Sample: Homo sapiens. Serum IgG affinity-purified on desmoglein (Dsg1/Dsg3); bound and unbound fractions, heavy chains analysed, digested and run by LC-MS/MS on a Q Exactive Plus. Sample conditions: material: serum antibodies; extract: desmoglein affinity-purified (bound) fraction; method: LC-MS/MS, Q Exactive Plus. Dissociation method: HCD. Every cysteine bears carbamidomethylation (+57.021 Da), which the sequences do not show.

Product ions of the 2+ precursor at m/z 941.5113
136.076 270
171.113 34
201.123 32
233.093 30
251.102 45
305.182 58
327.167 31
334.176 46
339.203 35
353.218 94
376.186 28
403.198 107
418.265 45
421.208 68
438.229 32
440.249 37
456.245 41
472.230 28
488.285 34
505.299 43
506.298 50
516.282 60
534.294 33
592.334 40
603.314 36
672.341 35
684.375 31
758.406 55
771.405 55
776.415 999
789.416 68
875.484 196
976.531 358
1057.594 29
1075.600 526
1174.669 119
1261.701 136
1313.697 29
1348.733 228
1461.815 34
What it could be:
1) GLYSLSSVVTVPSSSLGTK (near certain)
Molecular formula: C83H140N20O29 | Calculated mass: 1881.0095 Da | Precursor mass error: -0.8 ppm | Protein match: Immunoglobulin heavy constant gamma 4 (IGHG4, P01861) | Residues: 61-79 | Neutral mass: 1881.008 Da
Explained peaks: 776.42: y(8)+, 1075.60: y(11)+, 976.53: y(10)+, 136.08: imm(Y), 1348.73: y(14)+, 875.48: y(9)+, 1261.70: y(13)+, 1174.67: y(12)+, 403.20: b(4)-H2O+, 421.21: b(4)+, 789.42: b(8)-H2O+, 516.28: b(5)-H2O+, 305.18: y(3)+, 758.41: y(8)-H2O+, 506.30: a(5)+, 334.18: b(3)+, 251.10: int(YS), 418.27: y(4)+, 505.30: y(5)+, 592.33: y(6)+, 603.31: b(6)-H2O+, 1461.82: y(15)+, 171.11: b(2)+, 534.29: b(5)+, 201.12: int(SL), 233.09: int(YS-H2O), 1057.59: y(11)-H2O+